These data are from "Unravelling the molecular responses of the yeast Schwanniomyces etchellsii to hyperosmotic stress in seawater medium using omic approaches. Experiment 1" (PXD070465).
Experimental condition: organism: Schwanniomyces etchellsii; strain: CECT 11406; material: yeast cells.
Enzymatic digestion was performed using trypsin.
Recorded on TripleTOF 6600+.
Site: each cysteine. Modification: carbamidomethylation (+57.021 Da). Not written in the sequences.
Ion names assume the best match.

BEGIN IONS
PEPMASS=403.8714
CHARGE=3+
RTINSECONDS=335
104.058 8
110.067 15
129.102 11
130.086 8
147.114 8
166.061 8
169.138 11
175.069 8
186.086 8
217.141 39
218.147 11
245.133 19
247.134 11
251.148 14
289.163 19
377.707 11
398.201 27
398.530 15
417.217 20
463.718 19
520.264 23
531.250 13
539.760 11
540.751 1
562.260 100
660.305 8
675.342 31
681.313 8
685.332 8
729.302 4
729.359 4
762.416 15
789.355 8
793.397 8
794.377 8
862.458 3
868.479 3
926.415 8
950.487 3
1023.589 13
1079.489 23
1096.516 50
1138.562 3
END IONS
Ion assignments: 289.163 y2; 417.217 y3; 660.305 y5; 789.355 y6; 926.415 y7; 1096.516 y9; 793.397 b7; 1079.489 y9-NH3; 539.760 y9-H2O^2; 398.201 precursor-NH3^3
Matches:
* LGIHEDQQNR 0.98
Molecular formula: C49H80N18O18
Calculated monoisotopic mass: 1208.5898 Da
Precursor mass error: +2.1 ppm
Intensity explained: 28%
Measured neutral mass: 1208.592 Da
Order not fixed by the main ion series: G2-I3, D6-Q7, N9-R10